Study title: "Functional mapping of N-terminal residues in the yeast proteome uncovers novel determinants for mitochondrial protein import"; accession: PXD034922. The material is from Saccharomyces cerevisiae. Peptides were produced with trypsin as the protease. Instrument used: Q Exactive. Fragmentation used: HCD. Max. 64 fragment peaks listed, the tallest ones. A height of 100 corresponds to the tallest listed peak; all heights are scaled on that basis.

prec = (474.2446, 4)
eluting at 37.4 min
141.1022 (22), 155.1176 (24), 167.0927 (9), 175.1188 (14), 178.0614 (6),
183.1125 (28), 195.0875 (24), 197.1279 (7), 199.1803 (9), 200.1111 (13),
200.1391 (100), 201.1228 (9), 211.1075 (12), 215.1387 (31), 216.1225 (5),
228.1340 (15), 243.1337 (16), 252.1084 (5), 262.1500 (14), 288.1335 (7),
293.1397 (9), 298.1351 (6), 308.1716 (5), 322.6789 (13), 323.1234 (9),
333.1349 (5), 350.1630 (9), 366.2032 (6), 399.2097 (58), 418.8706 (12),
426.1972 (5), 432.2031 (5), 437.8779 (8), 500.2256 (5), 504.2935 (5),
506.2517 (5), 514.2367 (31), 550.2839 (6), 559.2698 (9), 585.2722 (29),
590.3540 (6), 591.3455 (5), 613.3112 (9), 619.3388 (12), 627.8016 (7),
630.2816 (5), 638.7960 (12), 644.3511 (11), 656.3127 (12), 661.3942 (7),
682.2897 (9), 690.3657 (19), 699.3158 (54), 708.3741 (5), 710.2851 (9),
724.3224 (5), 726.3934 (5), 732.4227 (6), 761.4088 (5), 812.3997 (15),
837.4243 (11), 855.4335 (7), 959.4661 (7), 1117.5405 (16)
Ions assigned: y1 (175.1188), y2 (262.1500), y3 (399.2097), y3^2 (200.1111), y4 (514.2367), y5 (585.2722), y5^2 (293.1397), y6 (699.3158), y6^2 (350.1630), y7 (812.3997), y8 (959.4661), y10 (1117.5405), y10^2 (559.2698), y11^2 (627.8016), y11^3 (418.8706), y12^2 (656.3127), y12^3 (437.8779), b2 (228.1340), y6-NH3 (682.2897), b2-NH3 (211.1075), a2 (200.1391), int GH-CO (167.0927), int GH (195.0875), int IE-CO (215.1387), int IE (243.1337), int GHG (252.1084), int IGH (308.1716)
Candidate: NIELIGHGTFLNADHSR
Certainty: 99%
Calculated mass: 1892.9493 Da
Error: -0.0 ppm
Matched intensity: 62%
Cleavages seen: 12 of 16
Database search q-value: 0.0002
Protein match: Ribosome biogenesis protein TSR1 (TSR1, Q07381)
Position in protein: 679-695
Protein's organism: Saccharomyces cerevisiae
Measured neutral mass: 1892.949 Da